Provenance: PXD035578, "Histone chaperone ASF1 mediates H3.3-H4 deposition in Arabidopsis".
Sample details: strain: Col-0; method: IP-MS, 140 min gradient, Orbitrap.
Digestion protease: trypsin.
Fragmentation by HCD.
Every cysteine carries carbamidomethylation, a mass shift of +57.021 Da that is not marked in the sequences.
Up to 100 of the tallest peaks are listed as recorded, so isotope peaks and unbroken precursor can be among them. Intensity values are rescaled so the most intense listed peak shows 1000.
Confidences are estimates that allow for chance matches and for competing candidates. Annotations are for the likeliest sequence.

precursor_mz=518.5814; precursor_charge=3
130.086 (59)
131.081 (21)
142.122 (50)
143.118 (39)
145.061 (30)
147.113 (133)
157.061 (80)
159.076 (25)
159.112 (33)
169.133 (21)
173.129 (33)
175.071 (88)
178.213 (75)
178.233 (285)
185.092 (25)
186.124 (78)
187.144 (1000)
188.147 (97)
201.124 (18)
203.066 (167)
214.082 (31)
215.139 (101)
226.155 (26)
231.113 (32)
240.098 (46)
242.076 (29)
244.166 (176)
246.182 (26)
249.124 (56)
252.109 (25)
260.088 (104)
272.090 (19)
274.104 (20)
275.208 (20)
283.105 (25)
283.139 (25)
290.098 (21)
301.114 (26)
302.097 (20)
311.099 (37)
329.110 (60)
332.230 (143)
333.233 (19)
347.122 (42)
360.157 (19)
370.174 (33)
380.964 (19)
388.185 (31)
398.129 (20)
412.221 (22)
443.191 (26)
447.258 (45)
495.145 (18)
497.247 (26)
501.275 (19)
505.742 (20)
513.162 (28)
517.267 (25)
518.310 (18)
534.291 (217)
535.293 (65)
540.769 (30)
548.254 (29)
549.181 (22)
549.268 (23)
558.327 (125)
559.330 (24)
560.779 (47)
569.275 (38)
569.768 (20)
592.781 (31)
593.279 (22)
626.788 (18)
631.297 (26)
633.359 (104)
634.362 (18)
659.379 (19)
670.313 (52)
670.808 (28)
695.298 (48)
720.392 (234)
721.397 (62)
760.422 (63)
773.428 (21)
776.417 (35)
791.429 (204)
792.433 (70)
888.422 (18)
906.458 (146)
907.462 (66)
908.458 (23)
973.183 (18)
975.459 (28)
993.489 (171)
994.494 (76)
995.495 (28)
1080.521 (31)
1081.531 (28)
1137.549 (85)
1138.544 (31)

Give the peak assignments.
147.11: y1, 275.21: y2, 332.23: y3, 447.26: y4, 534.29: y5, 633.36: y6, 720.39: y7, 791.43: y8, 906.46: y9, 993.49: y10, 497.25: y10++, 1080.52: y11, 540.77: y11++, 1137.55: y12, 569.28: y12++, 626.79: y13++, 215.14: b2, 130.09: y1-NH3, 187.14: a2, 131.08: int AS-CO, 145.06: int GS, 157.06: int SS-H2O, 159.08: int AS, 173.13: int IS-CO, 175.07: int SS, 186.12: int GK, 201.12: int IS, 203.07: int SD, 242.08: int SDG-H2O, 260.09: int SDG, 272.09: int SSD-H2O, 274.10: int SDA, 290.10: int SSD, 347.12: int SDGS, 388.19: int SDGK, 188.15: a2 isotope, 333.23: y3 isotope, 535.29: y5 isotope, 634.36: y6 isotope, 721.40: y7 isotope, 792.43: y8 isotope, 907.46: y9 isotope, 908.46: y9 2nd isotope, 994.49: y10 isotope, 995.50: y10 2nd isotope, 1081.53: y11 isotope, 1138.54: y12 isotope

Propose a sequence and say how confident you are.
TISDGSSDASVSDGKK 0.99

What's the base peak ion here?
m/z 187.144 is labelled a2, which refers to the first 2 residues (TI), charge 1+, minus CO.